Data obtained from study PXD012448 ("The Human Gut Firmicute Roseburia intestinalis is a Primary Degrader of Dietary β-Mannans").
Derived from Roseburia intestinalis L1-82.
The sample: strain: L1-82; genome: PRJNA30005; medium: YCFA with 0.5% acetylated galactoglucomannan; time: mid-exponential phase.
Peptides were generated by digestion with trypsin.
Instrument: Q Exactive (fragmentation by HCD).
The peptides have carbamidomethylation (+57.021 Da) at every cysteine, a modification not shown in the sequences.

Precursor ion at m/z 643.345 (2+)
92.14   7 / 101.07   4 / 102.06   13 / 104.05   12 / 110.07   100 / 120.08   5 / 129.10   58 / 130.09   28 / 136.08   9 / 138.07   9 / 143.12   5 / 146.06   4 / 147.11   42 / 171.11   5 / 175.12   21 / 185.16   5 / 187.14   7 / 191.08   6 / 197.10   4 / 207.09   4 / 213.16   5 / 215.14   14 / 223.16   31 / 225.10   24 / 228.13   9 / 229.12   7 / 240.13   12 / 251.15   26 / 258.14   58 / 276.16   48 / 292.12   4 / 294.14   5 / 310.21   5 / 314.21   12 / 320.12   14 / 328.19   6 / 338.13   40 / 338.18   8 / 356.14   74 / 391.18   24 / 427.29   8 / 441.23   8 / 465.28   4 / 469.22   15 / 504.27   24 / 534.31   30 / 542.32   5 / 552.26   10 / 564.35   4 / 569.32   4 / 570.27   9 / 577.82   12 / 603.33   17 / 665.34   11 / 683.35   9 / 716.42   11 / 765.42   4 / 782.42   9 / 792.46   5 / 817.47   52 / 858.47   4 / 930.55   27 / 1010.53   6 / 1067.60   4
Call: MSHITIVLDEK
Assignment confidence: confident
Calculated mass: 1284.6748 Da
Matched intensity: 86%
Bonds covered: 10 of 10
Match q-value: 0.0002
Species: Roseburia intestinalis
Precursor neutral mass: 1284.675 Da
Ion assignments:
102.06: Imm-E
104.05: Imm-M
110.07: Imm-H
129.10: y(1)-H2O
130.09: y(1)-NH3
147.11: y(1)
185.16: IV-CO internal
187.14: IT-CO internal
191.08: a(2)
197.10: SH-CO internal
207.09: SH-H2O internal
213.16: IV internal
215.14: IT internal
223.16: HI-CO internal
225.10: SH internal
229.12: LD internal
251.15: HI internal
258.14: y(2)-H2O
276.16: y(2)
314.21: TIV internal
328.19: VLD internal
338.13: b(3)-H2O
338.18: SHI internal
356.14: b(3)
391.18: y(3)
427.29: ITIV internal
441.23: a(4)
465.28: HITI internal
469.22: b(4)
504.27: y(4)
534.31: y(9)^2
552.26: b(5)-H2O
570.27: b(5)
577.82: y(10)^2
603.33: y(5)
665.34: b(6)-H2O
683.35: b(6)
716.42: y(6)
782.42: b(7)
817.47: y(7)
930.55: y(8)
1010.53: b(9)
1067.60: y(9)